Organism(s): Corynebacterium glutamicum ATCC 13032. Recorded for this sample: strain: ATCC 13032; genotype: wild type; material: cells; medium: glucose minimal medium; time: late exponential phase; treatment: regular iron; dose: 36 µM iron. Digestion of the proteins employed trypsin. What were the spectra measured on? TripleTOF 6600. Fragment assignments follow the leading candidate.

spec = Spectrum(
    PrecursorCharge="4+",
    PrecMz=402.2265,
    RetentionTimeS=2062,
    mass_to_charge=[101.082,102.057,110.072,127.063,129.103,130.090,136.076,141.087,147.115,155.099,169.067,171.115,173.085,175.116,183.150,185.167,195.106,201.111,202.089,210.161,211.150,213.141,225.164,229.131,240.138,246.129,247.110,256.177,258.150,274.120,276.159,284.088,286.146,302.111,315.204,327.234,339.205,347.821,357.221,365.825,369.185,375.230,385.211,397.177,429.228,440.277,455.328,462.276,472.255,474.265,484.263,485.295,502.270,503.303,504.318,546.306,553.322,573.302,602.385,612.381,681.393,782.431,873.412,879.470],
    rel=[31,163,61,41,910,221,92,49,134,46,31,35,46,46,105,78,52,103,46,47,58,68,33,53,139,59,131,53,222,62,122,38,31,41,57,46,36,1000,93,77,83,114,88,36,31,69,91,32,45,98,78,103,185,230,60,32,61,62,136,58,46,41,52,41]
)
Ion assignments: 147.115 y1, 276.159 y2, 375.230 y3, 602.385 y5, 129.103 y1-H2O, 274.120 b2-H2O, 502.270 b4-NH3, 573.302 b5-NH3, 873.412 b8-H2O, 136.076 imm Y
Likeliest peptide: QYKVAEGDLVKVEK - good, 90%
Modifications: none | Calculated mass: 1604.8774 Da | Mass error: -0.3 ppm | Protein: Large ribosomal subunit protein bL21 (rplU, Q8NN50) | Neutral mass: 1604.877 Da | Order taken from the database: Q1-L9, V10-K11